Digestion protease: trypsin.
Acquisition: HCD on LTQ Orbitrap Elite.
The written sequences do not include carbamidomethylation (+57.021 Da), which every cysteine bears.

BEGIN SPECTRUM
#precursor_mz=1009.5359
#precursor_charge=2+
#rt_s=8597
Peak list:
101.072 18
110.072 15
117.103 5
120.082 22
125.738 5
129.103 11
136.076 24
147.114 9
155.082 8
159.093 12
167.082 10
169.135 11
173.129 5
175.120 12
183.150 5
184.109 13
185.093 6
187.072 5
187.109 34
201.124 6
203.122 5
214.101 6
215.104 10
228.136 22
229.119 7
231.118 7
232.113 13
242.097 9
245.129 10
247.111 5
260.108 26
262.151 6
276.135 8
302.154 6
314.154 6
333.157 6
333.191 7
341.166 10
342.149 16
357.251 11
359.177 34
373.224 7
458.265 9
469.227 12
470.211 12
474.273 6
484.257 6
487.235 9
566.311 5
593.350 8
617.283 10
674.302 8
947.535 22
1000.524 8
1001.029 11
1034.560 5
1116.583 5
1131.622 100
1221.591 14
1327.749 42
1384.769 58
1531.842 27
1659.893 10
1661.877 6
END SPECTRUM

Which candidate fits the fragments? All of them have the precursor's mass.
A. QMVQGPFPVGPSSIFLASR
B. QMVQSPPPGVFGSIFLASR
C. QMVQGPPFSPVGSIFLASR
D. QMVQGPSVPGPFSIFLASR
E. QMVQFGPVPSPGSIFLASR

Result: E, QMVQFGPVPSPGSIFLASR.

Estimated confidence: confident
Labelled peaks: a1 = 101.07, immonium F = 120.08, internal-GP = 155.08, internal-PS-H2O = 167.08, internal-SI-CO = 173.13, y1 = 175.12, internal-PS = 185.09, internal-SI = 201.12, internal-MV-CO = 203.12, internal-VQ = 228.14, internal-MV = 231.12, a2 = 232.11, b2-H2O = 242.10, y2-NH3 = 245.13, b2 = 260.11, y2 = 262.15, internal-QF = 276.14, internal-FGP = 302.15, internal-QFG = 333.16, y3 = 333.19, b3-H2O = 341.17, b3-NH3 = 342.15, b3 = 359.18, b4-H2O = 469.23, b4-NH3 = 470.21, y9 2+ = 474.27, b4 = 487.24, y11 2+ = 566.31, y5 = 593.35, b5-NH3 = 617.28, b6-NH3 = 674.30, y9 = 947.54, parent-H2O 2+ = 1000.52, parent-NH3 2+ = 1001.03, y10 = 1034.56, y11 = 1131.62, y13 = 1327.75, y14 = 1384.77, y15 = 1531.84, y16 = 1659.89